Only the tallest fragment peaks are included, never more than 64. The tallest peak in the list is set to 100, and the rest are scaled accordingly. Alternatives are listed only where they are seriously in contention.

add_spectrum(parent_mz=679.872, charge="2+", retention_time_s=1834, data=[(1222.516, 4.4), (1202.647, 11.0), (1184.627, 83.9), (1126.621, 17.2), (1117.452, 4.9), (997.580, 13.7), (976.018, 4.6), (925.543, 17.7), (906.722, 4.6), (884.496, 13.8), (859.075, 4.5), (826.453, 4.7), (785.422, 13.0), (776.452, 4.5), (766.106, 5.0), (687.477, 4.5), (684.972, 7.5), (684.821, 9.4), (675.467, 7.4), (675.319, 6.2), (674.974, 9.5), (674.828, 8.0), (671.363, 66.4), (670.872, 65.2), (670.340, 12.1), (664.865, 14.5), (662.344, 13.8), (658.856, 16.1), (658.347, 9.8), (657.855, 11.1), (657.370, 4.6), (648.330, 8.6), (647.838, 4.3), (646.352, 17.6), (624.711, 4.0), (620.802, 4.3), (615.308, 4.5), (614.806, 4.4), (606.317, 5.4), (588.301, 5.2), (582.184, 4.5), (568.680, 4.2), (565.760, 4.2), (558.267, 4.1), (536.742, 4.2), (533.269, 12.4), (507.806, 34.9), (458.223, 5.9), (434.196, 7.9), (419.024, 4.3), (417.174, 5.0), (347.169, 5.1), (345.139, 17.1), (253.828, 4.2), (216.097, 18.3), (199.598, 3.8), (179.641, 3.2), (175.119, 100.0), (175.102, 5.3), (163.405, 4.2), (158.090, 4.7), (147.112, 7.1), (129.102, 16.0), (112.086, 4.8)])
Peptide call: SQELVRIVSGDR (confident)
Modified residues: none
Elemental formula: C56H99N19O20
Monoisotopic mass: 1357.7314 Da
Bond coverage: 8 of 11
Identified fragments: 175.119 is y1, 347.169 is y3, 434.196 is y4, 533.269 is y5, 646.352 is y6, 507.806 is y9²⁺, 216.097 is b2, 345.139 is b3, 458.223 is b4, 925.543 is b8, 1184.627 is b11, 158.090 is y1-NH3, 417.174 is y4-NH3, 785.422 is y7-NH3, 884.496 is y8-NH3, 997.580 is y9-NH3, 1126.621 is y10-NH3, 670.872 is precursor-H2O²⁺, 671.363 is precursor-NH3²⁺, 112.086 is immonium R-NH3

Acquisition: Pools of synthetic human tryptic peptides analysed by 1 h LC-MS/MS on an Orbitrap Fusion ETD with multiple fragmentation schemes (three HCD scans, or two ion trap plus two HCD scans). The sample: run type: standard. Ion dissociation was performed by HCD. Sample: chemically synthesised peptides.